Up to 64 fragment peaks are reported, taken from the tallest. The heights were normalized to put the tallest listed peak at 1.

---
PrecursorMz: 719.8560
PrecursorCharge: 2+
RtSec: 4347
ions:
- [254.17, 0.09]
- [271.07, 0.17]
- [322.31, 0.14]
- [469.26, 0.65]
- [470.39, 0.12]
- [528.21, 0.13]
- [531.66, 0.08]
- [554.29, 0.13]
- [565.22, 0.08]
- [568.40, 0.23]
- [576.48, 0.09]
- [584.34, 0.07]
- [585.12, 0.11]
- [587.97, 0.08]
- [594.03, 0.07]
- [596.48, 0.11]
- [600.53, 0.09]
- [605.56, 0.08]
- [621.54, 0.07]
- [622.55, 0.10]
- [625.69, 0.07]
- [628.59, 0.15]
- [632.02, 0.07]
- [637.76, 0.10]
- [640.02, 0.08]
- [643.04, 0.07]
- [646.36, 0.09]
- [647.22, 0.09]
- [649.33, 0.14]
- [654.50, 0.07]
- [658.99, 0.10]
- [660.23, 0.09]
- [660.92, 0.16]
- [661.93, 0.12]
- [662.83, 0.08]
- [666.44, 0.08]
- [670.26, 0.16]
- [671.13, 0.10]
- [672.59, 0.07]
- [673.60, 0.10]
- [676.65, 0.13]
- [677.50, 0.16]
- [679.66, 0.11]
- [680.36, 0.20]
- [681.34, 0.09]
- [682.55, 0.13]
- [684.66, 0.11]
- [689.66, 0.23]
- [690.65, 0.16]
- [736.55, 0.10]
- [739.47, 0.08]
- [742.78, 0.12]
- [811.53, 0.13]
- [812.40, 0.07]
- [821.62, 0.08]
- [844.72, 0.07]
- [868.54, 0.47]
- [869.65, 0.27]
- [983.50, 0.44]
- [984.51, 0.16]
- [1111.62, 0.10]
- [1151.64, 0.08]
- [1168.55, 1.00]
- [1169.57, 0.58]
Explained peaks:
- 322.31: y2
- 469.26: y3
- 568.40: y4
- 811.53: y6
- 868.54: y7
- 983.50: y8
- 1111.62: y9
- 1168.55: y10
- 585.12: y10^2
- 271.07: b2
- 628.59: b6
- 680.36: y5-NH3
- 1151.64: y10-NH3
- 254.17: b2-NH3
- 554.29: b5-NH3
- 470.39: y3 iso1
- 681.34: y5-NH3 iso1
- 812.40: y6 iso1
- 869.65: y7 iso1
- 984.51: y8 iso1
- 1169.57: y10 iso1
Assignment: VK[+43.0058]GQDGNEVFFR
Confidence: probable, 90%
Other possibilities: none close
Calculated mass: 1437.7001 Da; Neutral mass: 1437.697 Da; Stretches of unproven order: V1-K2, N7-E8, F11-R12

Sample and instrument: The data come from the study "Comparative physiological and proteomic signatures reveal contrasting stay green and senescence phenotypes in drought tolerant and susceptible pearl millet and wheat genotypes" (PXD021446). Species in the dataset: Triticum aestivum and [Pennisetum] glaucum subsp. monodii. Comparative physiological and proteomic study of drought stress responses in drought-tolerant and susceptible genotypes of pearl millet (843-22B, ICTP8203) and wheat (White Fife, TRI 5630). Roots, leaves and seeds were collected from well-watered control and drought-stressed plants with four biological replicates per condition to define stay-green and senescence proteome signatures. Recorded for this sample: extract: total protein, SDS-PAGE pre-fractionated, in-gel tryptic digest. Proteins were cut into peptides with trypsin. Spectra from LTQ Orbitrap Elite, fragmentation method CID. Fragment m/z values are accurate only to about 0.5.